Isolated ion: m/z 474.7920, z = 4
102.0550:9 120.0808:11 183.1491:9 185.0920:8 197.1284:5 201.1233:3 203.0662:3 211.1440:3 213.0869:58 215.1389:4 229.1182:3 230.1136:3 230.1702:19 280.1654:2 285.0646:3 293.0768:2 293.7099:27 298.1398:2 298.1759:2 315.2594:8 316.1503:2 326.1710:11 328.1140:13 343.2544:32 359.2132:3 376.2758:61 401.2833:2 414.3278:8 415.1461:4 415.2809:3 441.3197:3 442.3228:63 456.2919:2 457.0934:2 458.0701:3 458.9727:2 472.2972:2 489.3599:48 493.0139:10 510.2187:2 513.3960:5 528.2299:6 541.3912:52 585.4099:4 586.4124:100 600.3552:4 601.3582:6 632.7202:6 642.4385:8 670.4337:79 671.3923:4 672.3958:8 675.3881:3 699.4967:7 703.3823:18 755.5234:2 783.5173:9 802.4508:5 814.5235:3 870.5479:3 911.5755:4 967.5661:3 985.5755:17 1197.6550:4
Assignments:
376.2758 y1
489.3599 y2
586.4124 y3
293.7099 y3(2+)
699.4967 y4
814.5235 y5
911.5755 y6
456.2919 y6(2+)
343.2544 b1
442.3228 b2
541.3912 b3
670.4337 b4
783.5173 b5
870.5479 b6
985.5755 b7
1197.6550 b9
967.5661 b7-H2O
315.2594 a1
414.3278 a2
513.3960 a3
642.4385 a4
755.5234 a5
632.7202 p(3+)
183.1491 internal LP-CO
185.0920 internal DP-CO
201.1233 internal IS
203.0662 internal SD
211.1440 internal LP
213.0869 internal DP
229.1182 internal VE
298.1398 internal ISD-H2O
316.1503 internal ISD
326.1710 internal PDL
328.1140 internal DPD
415.1461 internal SDPD
102.0550 imm. E
230.1702 whole tag
First choice: [TMT6plex]-LVVEISDPDLPLK[TMT6plex]
Confidence: 99%
PTMs: a TMT 6/10/11-plex tag on the N-terminus and a TMT 6/10/11-plex tag on K13
Molecular formula: C82[13C]8H152N16[15N]2O25
Calculated mass: 1895.1385 Da
Explained intensity: 85%
Cleavages seen: 12 of 12
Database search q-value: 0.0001
Source protein: Myosin-binding protein C, fast-type (Mybpc2, Q5XKE0)
Residues the ladder does not order: none

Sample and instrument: The sample under study is from Mus musculus. Experimental condition: strain: C57BL/6J; material: quadriceps muscle; extract: TiO2 phosphopeptide enrichment (acetyl-lysine flow-through); sex: male; mixed groups: young, aged, aged + Corylin, pooled reference. The digesting enzyme was trypsin. Instrument of acquisition: Orbitrap Fusion Lumos.